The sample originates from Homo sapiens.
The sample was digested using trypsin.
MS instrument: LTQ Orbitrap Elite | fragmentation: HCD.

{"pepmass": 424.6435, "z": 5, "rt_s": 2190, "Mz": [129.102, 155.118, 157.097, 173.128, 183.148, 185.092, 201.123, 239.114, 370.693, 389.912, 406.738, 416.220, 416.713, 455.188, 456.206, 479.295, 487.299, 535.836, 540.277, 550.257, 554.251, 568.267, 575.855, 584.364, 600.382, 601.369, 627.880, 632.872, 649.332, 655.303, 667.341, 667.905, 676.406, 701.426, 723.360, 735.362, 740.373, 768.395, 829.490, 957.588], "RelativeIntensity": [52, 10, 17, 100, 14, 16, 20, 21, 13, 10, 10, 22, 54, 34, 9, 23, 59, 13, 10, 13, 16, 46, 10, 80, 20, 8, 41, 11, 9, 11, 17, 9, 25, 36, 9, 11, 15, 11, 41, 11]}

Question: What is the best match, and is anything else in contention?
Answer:
1) TVTHTDLPSPLKQTISRPK: 99%

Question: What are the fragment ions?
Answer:
129.102: y1-H2O
157.097: int(PS-CO)
173.128: a2
185.092: int(PS)
201.123: b2
239.114: int(TH)
389.912: y10^3
406.738: y7-NH3^2
455.188: int(THTD)
479.295: y8^2
487.299: y4
535.836: y9^2
540.277: b5
575.855: y10-NH3^2
584.364: y10^2
600.382: y5
627.880: y11^2
655.303: b6
676.406: y12^2
701.426: y6
768.395: b7
829.490: y7
957.588: y8

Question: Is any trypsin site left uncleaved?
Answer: It contains 1, located after K12.